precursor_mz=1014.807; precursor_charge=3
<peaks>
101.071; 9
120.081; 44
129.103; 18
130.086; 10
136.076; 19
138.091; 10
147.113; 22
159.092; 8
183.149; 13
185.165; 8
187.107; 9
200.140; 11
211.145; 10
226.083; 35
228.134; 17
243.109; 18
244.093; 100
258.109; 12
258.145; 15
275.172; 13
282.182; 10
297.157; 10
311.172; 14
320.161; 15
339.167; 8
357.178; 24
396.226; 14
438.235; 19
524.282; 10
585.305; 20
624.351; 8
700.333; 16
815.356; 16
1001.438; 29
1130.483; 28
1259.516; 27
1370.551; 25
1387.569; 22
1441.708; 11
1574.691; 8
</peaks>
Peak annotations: 244.093 b2, 120.081 imm. F, 226.083 b2-H2O, 1001.438 y7, 1130.483 y8, 1259.516 y9, 1370.551 y10-NH3, 357.178 b3, 147.113 y1, 1387.569 y10, 585.305 y4, 136.076 imm. Y, 438.235 y3, 243.109 NQ internal, 129.103 y1-H2O, 228.134 NI internal, 700.333 y5, 815.356 y6, 258.145 y2-NH3, 396.226 PLAN internal, 275.172 y2, 183.149 IP-CO internal, 258.109 QE internal, 200.140 NI-CO internal, 130.086 y1-NH3, 282.182 PLA internal, 138.091 y2²⁺, 211.145 IP internal, 524.282 PLANQ internal, 187.107 SV internal, 101.071 imm. Q, 159.092 imm. W, 339.167 b3-H2O
Suggested sequence: ENIPLANQVNQFTSVQEEWDDFYQK
Confidence in the match: 0.99
Also possible: nothing close
PTMs: none
Theoretical neutral mass: 3041.4043 Da
Explained intensity: 90%
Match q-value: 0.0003
Protein's organism: Bacillus subtilis
Order not fixed by the main ion series: E1-N2, P4-V15

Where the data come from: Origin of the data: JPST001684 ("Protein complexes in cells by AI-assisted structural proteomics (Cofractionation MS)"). Taxon: Bacillus subtilis subsp. subtilis str. 168. Conditions of this sample: strain: 168. Protein cleavage by trypsin. Run on Q Exactive.